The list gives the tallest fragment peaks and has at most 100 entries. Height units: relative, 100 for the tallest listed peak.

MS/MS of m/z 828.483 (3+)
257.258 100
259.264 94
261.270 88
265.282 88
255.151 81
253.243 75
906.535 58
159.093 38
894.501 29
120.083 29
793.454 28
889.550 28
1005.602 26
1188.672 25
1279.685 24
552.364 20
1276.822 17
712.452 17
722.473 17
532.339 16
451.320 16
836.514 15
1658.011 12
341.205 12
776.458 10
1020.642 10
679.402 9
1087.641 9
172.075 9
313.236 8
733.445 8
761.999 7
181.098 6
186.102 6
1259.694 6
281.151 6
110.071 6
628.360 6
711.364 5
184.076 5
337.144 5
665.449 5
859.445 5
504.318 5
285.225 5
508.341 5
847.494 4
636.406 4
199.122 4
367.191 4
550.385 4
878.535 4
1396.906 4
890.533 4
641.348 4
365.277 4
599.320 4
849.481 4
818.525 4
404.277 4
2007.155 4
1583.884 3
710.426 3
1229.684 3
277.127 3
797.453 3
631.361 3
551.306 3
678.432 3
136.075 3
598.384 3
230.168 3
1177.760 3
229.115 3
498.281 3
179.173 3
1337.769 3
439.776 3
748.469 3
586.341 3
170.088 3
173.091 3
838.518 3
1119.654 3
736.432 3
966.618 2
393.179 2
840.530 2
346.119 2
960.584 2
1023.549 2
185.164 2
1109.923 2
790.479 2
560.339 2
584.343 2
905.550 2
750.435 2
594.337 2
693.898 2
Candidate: [+304.2071]-NIFGGIVNC[+57.0215]AIIANGITK[+304.2071]
Assignment confidence: 0.99
Runners-up: none
PTMs: a TMTpro tag on the N-terminus, carbamidomethylation on C9 and a TMTpro tag on K18
Matched intensity: 27%
Measured neutral mass: 2482.427 Da
Specificity: one end was not made by the enzyme
Fragment annotation:
* 120.083 = immonium F
* 346.119 = int(NC[+57.0215]A)
* 451.320 = y1
* 532.339 = b2
* 552.364 = y2
* 665.449 = y3
* 679.402 = b3
* 722.473 = y4
* 736.432 = b4
* 793.454 = b5
* 836.514 = y5
* 878.535 = a6
* 889.550 = y6-H2O
* 890.533 = y6-NH3
* 894.501 = y15-NH3(2+)
* 906.535 = b6
* 1005.602 = b7
* 1020.642 = y7
* 1119.654 = b8
* 1279.685 = b9

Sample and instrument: organism=Cricetulus griseus. The sample: run type: fraction series; strain: CHO-K1 GS; material: cells; extract: tryptic peptides, high pH reversed-phase fraction; fraction: fraction 4. Proteins were cut into peptides with trypsin. The peptides were measured on timsTOF Pro.